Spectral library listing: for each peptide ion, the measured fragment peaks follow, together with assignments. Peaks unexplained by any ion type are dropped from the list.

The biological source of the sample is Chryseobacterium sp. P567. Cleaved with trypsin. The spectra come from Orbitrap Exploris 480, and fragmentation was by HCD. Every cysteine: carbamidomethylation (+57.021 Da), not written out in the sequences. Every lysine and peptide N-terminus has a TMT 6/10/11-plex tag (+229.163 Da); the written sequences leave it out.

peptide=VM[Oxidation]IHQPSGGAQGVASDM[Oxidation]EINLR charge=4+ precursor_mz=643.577
110.071 = 13.3 "imm H"
157.097 = 8.1 "int(GV)"
175.119 = 23.6 "y1+"
230.170 = 7.8 "whole tag"
288.203 = 10.6 "y2+"
299.135 = 8.0 "int(PSGG)"
301.244 = 6.9 "a1+"
363.712 = 9.0 "b4++"
370.172 = 11.8 "int(QPSG)"
385.221 = 6.0 "y3-NH3+"
387.199 = 5.6 "y6-H2O++"
402.246 = 35.2 "y3+"
427.741 = 44.7 "b5++"
476.272 = 8.8 "b2+"
498.232 = 10.1 "int(PSGGAQ)"
515.330 = 29.1 "y4+"
519.785 = 10.0 "b7++"
525.359 = 5.8 "b3-CH4SO+"
548.294 = 9.8 "b8++"
576.805 = 85.0 "b9++"
589.359 = 10.6 "b3+"
612.324 = 76.4 "b10++"
662.419 = 14.2 "b4-CH4SO+"
676.353 = 34.3 "b11++"
695.862 = 6.3 "b12-H2O++"
696.353 = 12.3 "b12-NH3++"
704.864 = 100.0 "b12++"
726.417 = 29.2 "b4+"
727.412 = 34.7 "y6-CH4SO+"
754.395 = 9.7 "b13++"
754.901 = 9.9 "b13++ 13C"
790.478 = 22.3 "b5-CH4SO+"
791.406 = 12.6 "y6+"
826.484 = 6.2 "a5+"
842.436 = 19.8 "y7-CH4SO+"
854.474 = 50.0 "b5+"
906.434 = 13.6 "y7+"
929.468 = 36.0 "y8-CH4SO+"
993.467 = 24.6 "y8+"
1000.504 = 44.5 "y9-CH4SO+"
1046.492 = 6.9 "y9-H2O+"
1064.503 = 24.0 "y9+"
1156.593 = 5.8 "y11-CH4SO+"
Estimated confidence: 99%